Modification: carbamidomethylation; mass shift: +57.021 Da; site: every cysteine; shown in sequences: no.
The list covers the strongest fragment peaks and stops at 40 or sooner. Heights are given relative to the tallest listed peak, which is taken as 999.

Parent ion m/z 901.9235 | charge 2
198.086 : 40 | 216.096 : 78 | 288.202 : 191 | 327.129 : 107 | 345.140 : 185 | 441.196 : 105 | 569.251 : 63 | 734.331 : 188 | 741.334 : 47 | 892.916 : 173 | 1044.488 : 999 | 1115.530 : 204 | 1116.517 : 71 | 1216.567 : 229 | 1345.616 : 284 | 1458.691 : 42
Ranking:
- QSEIETAPNVGNEESAK (prob. 0.90)
Explained intensity: 91%; Backbone bonds with an ion: 7 of 16; Protein match: Chemotaxis protein CheW (PP_4332, Q88EX0); Protein positions: 110-126; Observed mass: 1801.832 Da
Fragment annotation: {"b2-18": 198.086, "b2": 216.096, "b3-18": 327.129, "b3": 345.140, "b4-17": 441.196, "b5-18": 569.251, "y7": 734.331, "b7-18": 741.334, "precursor-18^2": 892.916, "y10": 1044.488, "y11": 1115.530, "y12": 1216.567, "y13": 1345.616, "y14": 1458.691}

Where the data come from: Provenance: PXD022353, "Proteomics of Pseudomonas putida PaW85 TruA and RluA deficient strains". The analysed material came from Pseudomonas putida KT2440. The protease here was trypsin. MS used: LTQ Orbitrap XL.